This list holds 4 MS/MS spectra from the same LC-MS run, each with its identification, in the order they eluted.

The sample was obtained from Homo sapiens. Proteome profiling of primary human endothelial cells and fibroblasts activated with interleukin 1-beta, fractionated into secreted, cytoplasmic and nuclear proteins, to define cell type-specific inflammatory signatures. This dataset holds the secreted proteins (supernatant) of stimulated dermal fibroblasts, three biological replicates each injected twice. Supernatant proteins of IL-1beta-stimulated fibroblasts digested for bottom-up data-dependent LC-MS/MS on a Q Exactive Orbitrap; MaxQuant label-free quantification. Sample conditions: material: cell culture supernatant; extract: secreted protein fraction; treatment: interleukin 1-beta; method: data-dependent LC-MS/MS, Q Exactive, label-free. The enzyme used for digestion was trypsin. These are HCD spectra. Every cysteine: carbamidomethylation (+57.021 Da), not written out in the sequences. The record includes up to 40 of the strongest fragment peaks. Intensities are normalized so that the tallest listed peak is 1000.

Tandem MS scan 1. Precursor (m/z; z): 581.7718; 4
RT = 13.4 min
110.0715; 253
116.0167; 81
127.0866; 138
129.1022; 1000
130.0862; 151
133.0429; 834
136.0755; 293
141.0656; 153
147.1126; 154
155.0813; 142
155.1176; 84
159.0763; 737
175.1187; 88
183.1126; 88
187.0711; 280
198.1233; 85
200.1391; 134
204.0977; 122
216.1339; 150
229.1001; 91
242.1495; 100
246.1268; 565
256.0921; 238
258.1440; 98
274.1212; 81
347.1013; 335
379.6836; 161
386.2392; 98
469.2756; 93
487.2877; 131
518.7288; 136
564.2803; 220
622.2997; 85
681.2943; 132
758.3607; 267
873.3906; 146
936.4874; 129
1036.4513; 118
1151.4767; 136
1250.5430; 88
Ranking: {"DACLTGSKIQVDYDGHCKEK": 0.99}
Formula: C96H154N28O35S2 | Error: +0.3 ppm | Cleavages seen: 10 of 19 | Protein match: Follistatin-related protein 1 (FSTL1, Q12841)
Annotated peaks: 110.0715 [immonium H], 129.1022 [y1-H2O], 130.0862 [y1-NH3], 133.0429 [immonium C(cam)], 136.0755 [immonium Y], 147.1126 [y1], 159.0763 [a2], 187.0711 [b2], 198.1233 [internal-SK-H2O], 216.1339 [internal-SK], 242.1495 [internal-IQ], 246.1268 [internal-CL-CO], 258.1440 [y2-H2O], 274.1212 [internal-CL], 347.1013 [b3], 379.6836 [y6++], 386.2392 [y3-H2O], 518.7288 [y8++], 564.2803 [y4], 622.2997 [y16+++], 681.2943 [y11-NH3++], 758.3607 [y6], 873.3906 [y7], 1036.4513 [y8], 1151.4767 [y9], 1250.5430 [y10]

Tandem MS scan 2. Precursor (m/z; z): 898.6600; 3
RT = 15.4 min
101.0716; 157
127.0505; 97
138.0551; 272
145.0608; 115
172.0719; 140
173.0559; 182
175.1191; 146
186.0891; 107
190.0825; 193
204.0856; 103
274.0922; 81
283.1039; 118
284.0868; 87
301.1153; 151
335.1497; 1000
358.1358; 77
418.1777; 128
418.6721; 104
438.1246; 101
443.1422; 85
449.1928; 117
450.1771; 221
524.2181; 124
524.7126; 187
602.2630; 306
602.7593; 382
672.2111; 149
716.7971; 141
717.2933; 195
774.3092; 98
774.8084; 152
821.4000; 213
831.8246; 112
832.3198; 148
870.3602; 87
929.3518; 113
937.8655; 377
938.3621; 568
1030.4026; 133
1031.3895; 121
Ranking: {"DGQGDACDPDDDNDGVPDDRDNCR as its M+1 isotope": 0.85}
Formula: C99H149N35O50S2 | Cleavages seen: 13 of 23 | Protein match: Thrombospondin-2 (THBS2, P35442)
Annotated peaks: 101.0716 [immonium Q], 145.0608 [a2], 173.0559 [b2], 175.1191 [y1], 186.0891 [internal-GQ], 283.1039 [b3-H2O], 284.0868 [b3-NH3], 301.1153 [b3], 335.1497 [y2], 358.1358 [b4], 418.1777 [y6++], 443.1422 [internal-DPDD], 449.1928 [y3], 524.2181 [y8++], 602.2630 [y10++], 602.7593 [y10++ isotope], 672.2111 [internal-PDDDND], 716.7971 [y12++], 717.2933 [y12++ isotope], 774.3092 [y13++], 774.8084 [y13++ isotope], 831.8246 [y14++], 832.3198 [y14++ isotope], 929.3518 [y16-NH3++], 937.8655 [y16++], 938.3621 [y16++ isotope], 1030.4026 [y8-NH3]

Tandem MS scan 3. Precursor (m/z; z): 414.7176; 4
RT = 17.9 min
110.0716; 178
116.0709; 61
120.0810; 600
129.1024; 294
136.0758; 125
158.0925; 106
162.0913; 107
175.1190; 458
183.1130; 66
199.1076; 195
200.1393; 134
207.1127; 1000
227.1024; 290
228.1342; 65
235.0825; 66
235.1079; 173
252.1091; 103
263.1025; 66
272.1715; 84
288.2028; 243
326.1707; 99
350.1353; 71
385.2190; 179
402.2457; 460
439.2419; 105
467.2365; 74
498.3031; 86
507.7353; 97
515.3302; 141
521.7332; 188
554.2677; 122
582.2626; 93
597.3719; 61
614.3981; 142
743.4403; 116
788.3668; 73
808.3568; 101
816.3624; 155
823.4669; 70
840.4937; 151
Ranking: {"SFDSKNHPEVLNIR": 0.99}
Formula: C72H114N22O23 | Error: -0.9 ppm | Cleavages seen: 9 of 13 | Protein match: Disintegrin and metalloproteinase domain-containing protein 12 (ADAM12, O43184)
Annotated peaks: 110.0716 [immonium H], 120.0810 [immonium F], 158.0925 [y1-NH3], 175.1190 [y1], 199.1076 [internal-PE-CO], 200.1393 [internal-LN-CO], 207.1127 [a2], 227.1024 [internal-PE], 228.1342 [internal-LN], 235.1079 [b2], 252.1091 [internal-NH], 263.1025 [internal-FD], 288.2028 [y2], 326.1707 [internal-PEV], 350.1353 [b3], 385.2190 [y3-NH3], 402.2457 [y3], 467.2365 [internal-SKNH], 498.3031 [y4-NH3], 515.3302 [y4], 521.7332 [b9++], 597.3719 [y5-NH3], 614.3981 [y5], 743.4403 [y6], 788.3668 [a7], 816.3624 [b7], 823.4669 [y7-NH3], 840.4937 [y7]

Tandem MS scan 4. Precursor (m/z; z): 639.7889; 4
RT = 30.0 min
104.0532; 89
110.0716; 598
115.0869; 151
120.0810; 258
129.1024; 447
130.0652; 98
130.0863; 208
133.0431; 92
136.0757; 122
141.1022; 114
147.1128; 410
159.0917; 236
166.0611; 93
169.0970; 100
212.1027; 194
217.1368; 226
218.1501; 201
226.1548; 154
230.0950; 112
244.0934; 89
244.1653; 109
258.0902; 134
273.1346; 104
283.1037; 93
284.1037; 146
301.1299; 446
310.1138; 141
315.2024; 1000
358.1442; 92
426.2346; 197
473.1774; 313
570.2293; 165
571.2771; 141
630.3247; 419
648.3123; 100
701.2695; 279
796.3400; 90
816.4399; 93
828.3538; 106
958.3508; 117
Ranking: {"YHGDPMPCPKEDTPNSVWEPAK as its M+1 isotope": 0.90}
Formula: C112H163N29O36S2 | Cleavages seen: 9 of 21 | Protein match: Complement C1s subcomponent (C1S, P09871)
Annotated peaks: 104.0532 [immonium M], 110.0716 [immonium H], 129.1024 [y1-H2O], 130.0863 [y1-NH3], 133.0431 [immonium C(cam)], 136.0757 [immonium Y], 141.1022 [internal-PA-CO], 147.1128 [y1], 159.0917 [immonium W], 169.0970 [internal-PA], 212.1027 [internal-PN], 218.1501 [y2], 226.1548 [internal-PK], 230.0950 [internal-PC-CO], 258.0902 [internal-PC], 273.1346 [a2], 301.1299 [b2], 310.1138 [internal-HGD], 315.2024 [y3], 426.2346 [y4-H2O], 473.1774 [b4], 570.2293 [b5], 630.3247 [y5], 701.2695 [b6], 958.3508 [b8]